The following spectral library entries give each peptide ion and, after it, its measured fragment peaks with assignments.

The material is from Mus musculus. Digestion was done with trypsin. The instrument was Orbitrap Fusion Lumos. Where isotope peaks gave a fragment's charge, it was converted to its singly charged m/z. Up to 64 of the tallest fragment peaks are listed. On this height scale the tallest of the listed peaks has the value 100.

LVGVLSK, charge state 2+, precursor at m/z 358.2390
84.044 3
84.081 12 imm(K-NH3)
86.096 100 imm(L/I)
98.096 4
101.071 9
110.071 5
116.070 4
120.081 6
127.087 3
129.102 36 y1-H2O
130.086 13 y1-NH3
136.076 41
143.118 21
147.113 24 y1
155.081 4
155.119 3
156.077 10
157.097 13 int VG
158.093 7
159.092 3
169.133 3
171.113 3
173.128 10 int LS-CO
175.119 24
181.060 3
183.113 3 int LS-H2O
185.165 65 a2
187.108 5
197.129 3
199.071 5
199.108 4
199.180 4
201.123 20 int LS
211.145 4
213.160 8 b2
214.155 7
216.134 14 y2-H2O
217.083 3
225.160 3
226.156 3
227.066 3
234.145 52 y2
235.118 4
244.131 3
244.166 8
253.130 4
256.164 13 int VGV
270.181 13 b3
288.007 4
310.152 3
321.155 5
329.219 4 y3-H2O
341.019 5
347.229 26 y3
446.297 3 y4
451.268 4
452.267 10
474.303 9
485.306 3 y5-H2O
487.302 3
503.318 26 y5
551.335 4
587.385 3
602.383 10 y6
Probability correct: 0.99

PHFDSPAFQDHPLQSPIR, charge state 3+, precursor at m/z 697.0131
159.092 9
160.043 3
173.129 8
175.119 7 y1
178.053 8
182.129 6
183.113 10
183.149 7
188.071 18
200.139 7
201.088 3
201.123 4
202.083 3
205.097 6
210.025 4
211.145 5
216.099 3
228.135 4 y4-NH3++
228.171 11
235.119 13 b2
256.145 9
284.139 11
284.169 3
312.158 4
352.121 3
391.236 7
410.177 3
509.257 3
551.228 4
582.344 7 y5-H2O
600.348 3 y5
662.316 9
664.671 6
666.295 11
679.357 6
689.360 5
703.339 3
753.401 4 y13++
754.391 4
796.911 6 y14++
801.380 11
810.490 16 y7
831.415 3
854.427 5 y15++
862.432 4
863.440 10
898.433 71
924.458 3
930.435 4
933.465 3
934.472 5
947.552 5 y8
965.445 4
978.976 3
980.984 3
1062.548 4
1063.523 4
1064.500 4
1124.582 3
1176.590 8
1181.558 7
1373.695 13
1391.766 100
1854.916 10 y16
Probability correct: 0.99